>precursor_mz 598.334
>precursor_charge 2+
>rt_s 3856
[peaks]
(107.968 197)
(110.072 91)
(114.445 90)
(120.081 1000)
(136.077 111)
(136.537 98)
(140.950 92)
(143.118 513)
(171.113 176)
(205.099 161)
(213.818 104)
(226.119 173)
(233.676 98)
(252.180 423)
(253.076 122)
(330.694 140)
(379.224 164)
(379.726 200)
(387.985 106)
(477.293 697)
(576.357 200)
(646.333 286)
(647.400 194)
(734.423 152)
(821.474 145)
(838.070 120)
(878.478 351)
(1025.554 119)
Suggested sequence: GIFGSSAVPQPK[Label:13C(6)15N(2)] (0.99)
Theoretical neutral mass: 1194.6488 Da
Backbone bonds with an ion: 8 of 11
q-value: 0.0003
From protein: Lysine-specific histone demethylase 1A (KDM1A, O60341)
Position in protein: 733-744
Protein's organism: Homo sapiens
Measured neutral mass: 1194.653 Da
Order not shown by the fragments: G1-I2, P9-Q10, P11-K12
Fragment matches:
m/z 120.081: immonium F
m/z 143.118: a2
m/z 171.113: b2
m/z 205.099: internal FG
m/z 226.119: internal PQ
m/z 252.180: y2
m/z 477.293: y4
m/z 576.357: y5
m/z 647.400: y6
m/z 734.423: y7
m/z 821.474: y8
m/z 878.478: y9
m/z 1025.554: y10

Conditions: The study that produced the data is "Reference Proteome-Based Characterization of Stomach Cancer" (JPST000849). The sample is from Homo sapiens. Proteins were cut into peptides with trypsin. Tandem mass spectra were obtained on Q Exactive by means of HCD fragmentation.